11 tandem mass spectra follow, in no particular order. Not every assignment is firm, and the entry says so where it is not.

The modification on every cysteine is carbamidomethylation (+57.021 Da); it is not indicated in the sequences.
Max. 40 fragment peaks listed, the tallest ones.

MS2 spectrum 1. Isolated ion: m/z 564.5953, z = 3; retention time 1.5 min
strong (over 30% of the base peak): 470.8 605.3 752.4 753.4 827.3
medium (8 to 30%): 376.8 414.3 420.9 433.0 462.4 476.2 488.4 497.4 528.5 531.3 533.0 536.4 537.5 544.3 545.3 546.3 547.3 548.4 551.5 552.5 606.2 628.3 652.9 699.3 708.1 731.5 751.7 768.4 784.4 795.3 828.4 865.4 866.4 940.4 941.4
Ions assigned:
752.4	y6
470.8	b8²⁺
605.3	y5
827.3	b7
753.4	y6 13C
544.3	b9²⁺
865.4	y7
476.2	y4
376.8	y6²⁺
414.3	b7²⁺
533.0	y9²⁺
940.4	b8
497.4	y8²⁺
866.4	y7 13C
628.3	b5
828.4	b7 13C
699.3	b6
941.4	b8 13C
Best match: M(diox)TESFAQLFEESLK (prob. 0.85)
Mods: dioxidation on M1; Bond coverage: 6 of 13; Neutral mass: 1690.764 Da

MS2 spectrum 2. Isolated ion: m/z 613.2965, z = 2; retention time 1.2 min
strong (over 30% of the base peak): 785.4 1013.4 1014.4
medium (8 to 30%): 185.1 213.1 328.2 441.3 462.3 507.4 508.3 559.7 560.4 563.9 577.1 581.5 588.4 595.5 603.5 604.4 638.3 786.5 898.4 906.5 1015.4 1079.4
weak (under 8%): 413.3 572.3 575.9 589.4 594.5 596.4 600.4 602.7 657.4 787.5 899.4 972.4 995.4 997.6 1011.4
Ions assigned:
1013.4	y8
1014.4	y8 13C
785.4	y6
507.4	y8²⁺
328.2	b3
638.3	y5
898.4	y7
563.9	y9²⁺
213.1	b2
1079.4	b9
185.1	a2
786.5	y6 13C
588.4	b5
441.3	b4
995.4	y8-H2O
413.3	a4
899.4	y7 13C
Best match: VIDLM(ox)CP(ox)FAK (prob. 0.70)
Neutral mass: 1224.578 Da

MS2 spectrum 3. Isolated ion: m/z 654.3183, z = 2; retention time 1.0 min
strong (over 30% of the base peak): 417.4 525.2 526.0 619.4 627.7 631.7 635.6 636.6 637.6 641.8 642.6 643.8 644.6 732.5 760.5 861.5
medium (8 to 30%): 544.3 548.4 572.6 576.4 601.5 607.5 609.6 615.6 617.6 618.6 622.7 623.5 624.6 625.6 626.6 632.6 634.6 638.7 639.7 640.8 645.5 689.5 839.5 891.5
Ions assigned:
619.4	y6
417.4	y4
732.5	y7
760.5	b7
891.5	b8
689.5	b6
576.4	b5
548.4	y5
Best match: (ac)-ATDFVLAMGQGR (prob. 0.25)
Neutral mass: 1306.622 Da

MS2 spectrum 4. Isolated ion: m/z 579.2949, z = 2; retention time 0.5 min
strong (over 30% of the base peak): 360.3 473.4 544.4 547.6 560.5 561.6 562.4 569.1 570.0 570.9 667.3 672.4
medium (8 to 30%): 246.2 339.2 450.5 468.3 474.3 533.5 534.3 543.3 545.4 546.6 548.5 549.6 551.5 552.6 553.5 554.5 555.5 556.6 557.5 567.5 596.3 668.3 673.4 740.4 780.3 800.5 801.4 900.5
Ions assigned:
570.0	p-H2O²⁺
544.4	y5
360.3	y3
667.3	b6-H2O
473.4	y4
672.4	y6
780.3	b7-H2O
801.4	y7
596.3	b5-H2O
468.3	b4-H2O
246.2	y2
339.2	b3-H2O
545.4	y5 13C
673.4	y6 13C
474.3	y4 13C
900.5	y8
Best match: EQVQ(deam)QALNAR (prob. 0.80) / EQVQQ(deam)ALNAR (prob. 0.10) / EQ(deam)VQQALNAR (prob. 0.05)
The peaks do not settle the modification site.
Neutral mass: 1156.575 Da

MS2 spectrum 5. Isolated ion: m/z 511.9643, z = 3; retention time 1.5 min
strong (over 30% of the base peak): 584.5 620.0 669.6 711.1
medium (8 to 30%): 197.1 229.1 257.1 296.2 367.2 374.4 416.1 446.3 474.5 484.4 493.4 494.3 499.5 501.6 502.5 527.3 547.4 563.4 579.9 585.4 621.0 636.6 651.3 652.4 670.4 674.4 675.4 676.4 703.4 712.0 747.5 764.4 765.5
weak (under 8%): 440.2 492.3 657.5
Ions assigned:
584.5	y10²⁺
620.0	y11²⁺
669.6	y12²⁺
296.2	b3
674.4	y5
197.1	b2
527.3	y4
747.5	b8
374.4	b8²⁺
367.2	b4
563.4	b6
675.4	y5 13C
446.3	b5-H2O
440.2	y3
Best match: (+26)-LGVAPVLALFSHQR (prob. 0.60)
Neutral mass: 1532.871 Da

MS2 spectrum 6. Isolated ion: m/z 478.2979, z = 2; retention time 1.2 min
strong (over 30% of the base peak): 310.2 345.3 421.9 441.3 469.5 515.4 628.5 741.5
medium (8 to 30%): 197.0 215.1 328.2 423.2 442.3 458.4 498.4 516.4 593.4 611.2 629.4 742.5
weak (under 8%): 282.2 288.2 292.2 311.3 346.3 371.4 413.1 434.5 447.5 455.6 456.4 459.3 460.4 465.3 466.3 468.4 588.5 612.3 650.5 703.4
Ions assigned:
515.4	y5
628.5	y6
441.3	b4
469.5	p-H2O²⁺
741.5	y7
421.9	y8²⁺
345.3	y3
310.2	b3-H2O
516.4	y5 13C
328.2	b3
458.4	y4
629.4	y6 13C
742.5	y7 13C
498.4	b5 or y5-NH3
593.4	b6-H2O
197.0	b2-H2O
215.1	b2
442.3	b4 13C
288.2	y2
371.4	y7²⁺
650.5	b7-H2O
Best match: (ac)-ATLLGLGLR (prob. 0.85)
Mods: acetylation on the N-terminus; Bond coverage: 7 of 8; Neutral mass: 954.581 Da

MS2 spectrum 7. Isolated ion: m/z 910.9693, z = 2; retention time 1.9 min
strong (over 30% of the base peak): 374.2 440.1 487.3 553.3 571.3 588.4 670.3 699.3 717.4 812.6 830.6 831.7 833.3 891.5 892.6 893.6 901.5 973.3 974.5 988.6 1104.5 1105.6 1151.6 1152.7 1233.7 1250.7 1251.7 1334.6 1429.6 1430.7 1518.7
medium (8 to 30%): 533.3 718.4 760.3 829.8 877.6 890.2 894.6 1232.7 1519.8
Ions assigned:
374.2	y3
1104.5	b11
588.4	y5
717.4	y6
670.3	b7
553.3	b6-H2O
1250.7	y11
833.3	b8
830.6	y7
1233.7	b12
988.6	y9
487.3	y4
571.3	b6
440.1	b5-H2O
1151.6	y10
1518.7	b15
901.5	y8
1105.6	b11 13C
1334.6	b13
1152.7	y10 13C
1251.7	y11 13C
831.7	y7 13C
1519.8	b15 13C
1232.7	y11-H2O
718.4	y6 13C
Best match: ST(-h2o)AESIVYSALETLAQR (prob. 0.25) / S(-h2o)TAESIVYSALETLAQR (prob. 0.20) / STAES(-h2o)IVYSALETLAQR (prob. 0.20) / STAE(-h2o)SIVYSALETLAQR (prob. 0.20)
The peaks do not settle the modification site.
Neutral mass: 1819.924 Da

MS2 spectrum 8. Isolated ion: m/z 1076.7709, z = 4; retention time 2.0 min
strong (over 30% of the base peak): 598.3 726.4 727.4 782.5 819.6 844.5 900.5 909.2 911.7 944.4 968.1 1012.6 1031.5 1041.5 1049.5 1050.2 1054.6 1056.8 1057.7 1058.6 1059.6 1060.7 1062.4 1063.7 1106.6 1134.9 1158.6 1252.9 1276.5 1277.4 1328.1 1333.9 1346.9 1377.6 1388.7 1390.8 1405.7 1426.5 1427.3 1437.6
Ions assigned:
1426.5	b28²⁺
1049.5	y8
1106.6	y9
1063.7	b10
1390.8	b27²⁺
1252.9	b25²⁺
1377.6	b39³⁺
Best match: KLEEHGALANTIVVVATASESAALQYLAP(ox)YAGCAM(ox)GEYFR (prob. 0.35)
Neutral mass: 4303.054 Da

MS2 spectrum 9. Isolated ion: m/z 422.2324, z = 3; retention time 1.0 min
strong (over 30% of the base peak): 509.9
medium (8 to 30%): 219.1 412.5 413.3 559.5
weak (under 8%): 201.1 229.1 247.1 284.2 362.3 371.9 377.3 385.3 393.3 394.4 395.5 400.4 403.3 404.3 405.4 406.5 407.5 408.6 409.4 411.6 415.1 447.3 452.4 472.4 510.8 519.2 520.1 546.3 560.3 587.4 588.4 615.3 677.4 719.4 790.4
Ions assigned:
509.9	y9²⁺
219.1	a2
559.5	y10²⁺
247.1	b2
447.3	y4
546.3	y5
588.4	b5
362.3	b3
452.4	y8²⁺
677.4	y6
719.4	b6
790.4	y7
229.1	b2-H2O
Best match: FVN(deam)ILMVDGKK (prob. 0.99)
Mods: deamidation on N3; Bond coverage: 7 of 10; Neutral mass: 1263.675 Da

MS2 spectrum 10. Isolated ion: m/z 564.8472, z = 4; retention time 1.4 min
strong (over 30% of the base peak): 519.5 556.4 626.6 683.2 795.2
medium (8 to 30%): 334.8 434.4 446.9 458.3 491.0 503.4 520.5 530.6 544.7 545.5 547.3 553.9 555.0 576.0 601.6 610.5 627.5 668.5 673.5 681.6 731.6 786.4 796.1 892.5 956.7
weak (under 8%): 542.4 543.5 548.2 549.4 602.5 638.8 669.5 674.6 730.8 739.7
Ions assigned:
519.5	y10²⁺
626.6	y12²⁺
683.2	y13²⁺
795.2	b15²⁺
601.6	b11-H2O²⁺
334.8	y6²⁺
553.9	b10²⁺
446.9	b8²⁺
576.0	y11²⁺
503.4	b9²⁺
491.0	y9²⁺
668.5	y6
530.6	b15³⁺ or y15-H2O³⁺
610.5	b11²⁺
956.7	b18²⁺
458.3	y4
892.5	b8
434.4	y8²⁺
669.5	y6 13C
638.8	b12²⁺
739.7	y14²⁺
Best match: VLHATQELITLGLAKPILIGR (prob. 0.99)
Mods: none; Bond coverage: 10 of 20; Neutral mass: 2255.360 Da

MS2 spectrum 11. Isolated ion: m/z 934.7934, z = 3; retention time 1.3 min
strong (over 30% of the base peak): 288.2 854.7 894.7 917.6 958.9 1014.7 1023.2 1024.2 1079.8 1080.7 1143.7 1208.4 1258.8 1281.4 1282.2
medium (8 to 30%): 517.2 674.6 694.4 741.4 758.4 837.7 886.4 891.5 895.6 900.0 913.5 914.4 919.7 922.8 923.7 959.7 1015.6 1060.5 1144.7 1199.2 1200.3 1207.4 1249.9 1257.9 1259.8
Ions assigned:
1079.8	y17²⁺
854.7	y20³⁺
1023.2	y16²⁺
1281.4	y20²⁺
958.9	y15²⁺
1014.7	b8
288.2	y2
1143.7	y18²⁺
674.6	y10²⁺
758.4	b6
922.8	y7
694.4	y5
517.2	b4
837.7	y13²⁺
741.4	b6-NH3
886.4	b7
1015.6	b8 13C
Best match: LQM(ox)QQLQQN(deam)NIVYFDLDKYDIR (prob. 0.35) / LQM(ox)QQLQQNN(deam)IVYFDLDKYDIR (prob. 0.30) / LQM(ox)QQLQQ(deam)NNIVYFDLDKYDIR (prob. 0.25)
The peaks do not settle the modification site.
Neutral mass: 2801.358 Da

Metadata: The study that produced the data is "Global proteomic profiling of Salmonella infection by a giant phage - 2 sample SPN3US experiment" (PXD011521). The study profiles the proteome of Salmonella enterica serovar Typhimurium cells infected with the giant phage SPN3US. It compares them with an uninfected culture at 20 minutes post infection. Each sample's gel lane was cut into six slices that were analysed separately. Digest: trypsin. The mass spectrometer was LTQ Orbitrap Velos. The fragment scans are low resolution (about ±0.5 m/z).